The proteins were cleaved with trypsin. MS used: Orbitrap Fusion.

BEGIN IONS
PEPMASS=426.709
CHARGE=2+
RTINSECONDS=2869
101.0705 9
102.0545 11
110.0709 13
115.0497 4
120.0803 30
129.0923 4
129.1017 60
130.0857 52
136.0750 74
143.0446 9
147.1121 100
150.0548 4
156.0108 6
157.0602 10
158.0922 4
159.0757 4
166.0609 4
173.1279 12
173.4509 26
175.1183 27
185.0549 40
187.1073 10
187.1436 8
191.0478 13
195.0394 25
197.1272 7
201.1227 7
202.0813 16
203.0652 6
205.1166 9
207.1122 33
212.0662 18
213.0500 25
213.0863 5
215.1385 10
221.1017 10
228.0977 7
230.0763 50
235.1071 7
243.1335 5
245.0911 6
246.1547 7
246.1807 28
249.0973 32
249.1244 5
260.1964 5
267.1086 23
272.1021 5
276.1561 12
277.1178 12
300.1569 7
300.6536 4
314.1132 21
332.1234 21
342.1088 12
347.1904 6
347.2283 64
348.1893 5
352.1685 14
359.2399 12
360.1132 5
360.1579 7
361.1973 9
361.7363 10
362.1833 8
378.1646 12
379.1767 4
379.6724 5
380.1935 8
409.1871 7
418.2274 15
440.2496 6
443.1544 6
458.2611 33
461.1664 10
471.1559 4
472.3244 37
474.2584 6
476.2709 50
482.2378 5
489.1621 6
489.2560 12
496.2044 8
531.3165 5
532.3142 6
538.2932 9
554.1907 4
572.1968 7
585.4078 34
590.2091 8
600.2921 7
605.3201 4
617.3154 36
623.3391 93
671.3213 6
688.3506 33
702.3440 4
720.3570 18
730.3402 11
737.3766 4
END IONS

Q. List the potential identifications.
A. DNFETVK, probability 99%

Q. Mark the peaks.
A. y1 147.1121 | y5 623.3391 | y3 347.2283 | y1-H2O 129.1017 | y1-NH3 130.0857 | y4 476.2709 | b2 230.0763 | y4-H2O 458.2611 | imm(F) 120.0803 | y2 246.1807 | b2-NH3 213.0500 | b2-H2O 212.0662 | y6-NH3 720.3570 | a2 202.0813 | internal FET 378.1646 | imm(E) 102.0545 | b5-NH3 590.2091 | b4-NH3 489.1621 | y6 737.3766

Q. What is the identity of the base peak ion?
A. m/z 147.1121 is y1: the last residue (K), charge 1+.

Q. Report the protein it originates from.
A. Large ribosomal subunit protein bL17 (rplQ, A0ABV1D8R2, Enterocloster hominis), residues 57 to 63.